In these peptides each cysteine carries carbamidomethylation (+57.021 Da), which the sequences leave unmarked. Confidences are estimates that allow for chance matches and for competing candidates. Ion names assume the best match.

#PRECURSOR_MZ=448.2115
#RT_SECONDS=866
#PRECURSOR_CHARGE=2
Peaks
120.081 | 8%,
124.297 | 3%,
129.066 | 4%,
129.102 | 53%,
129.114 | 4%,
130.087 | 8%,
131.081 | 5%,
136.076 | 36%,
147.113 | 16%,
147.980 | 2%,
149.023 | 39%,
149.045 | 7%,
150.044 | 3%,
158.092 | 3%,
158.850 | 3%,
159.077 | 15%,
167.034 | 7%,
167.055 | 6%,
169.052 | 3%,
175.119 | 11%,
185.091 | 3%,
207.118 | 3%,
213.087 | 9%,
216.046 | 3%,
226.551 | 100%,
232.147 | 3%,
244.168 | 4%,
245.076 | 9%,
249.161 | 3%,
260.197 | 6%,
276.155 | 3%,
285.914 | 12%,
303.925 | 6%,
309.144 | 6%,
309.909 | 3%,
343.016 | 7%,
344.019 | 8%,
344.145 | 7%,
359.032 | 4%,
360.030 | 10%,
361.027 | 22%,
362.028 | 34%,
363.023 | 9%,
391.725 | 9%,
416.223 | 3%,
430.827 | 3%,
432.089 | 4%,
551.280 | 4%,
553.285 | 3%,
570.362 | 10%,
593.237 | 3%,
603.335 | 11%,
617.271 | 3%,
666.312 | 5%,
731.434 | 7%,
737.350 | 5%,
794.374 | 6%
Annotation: 120.081 immonium F; 129.102 y1-18; 130.087 y1-17; 131.081 a2; 147.113 y1; 159.077 b2; 276.155 y2; 551.280 y4; 666.312 y5; 737.350 y6; 794.374 y7
Candidates, best first:
  TGADFQEK: probable
Mods: none | Calculated mass: 894.4083 Da | Error: +0.2 ppm | Explained intensity: 22% | Cleavages seen: 6 of 7 | Observed mass: 894.408 Da | Order taken from the database: F5-Q6

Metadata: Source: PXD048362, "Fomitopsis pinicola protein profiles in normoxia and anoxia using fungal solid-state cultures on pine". The sample was sourced from Fomitopsis pinicola. The protein sample was treated with trypsin for digestion. Spectra from Orbitrap Exploris 480.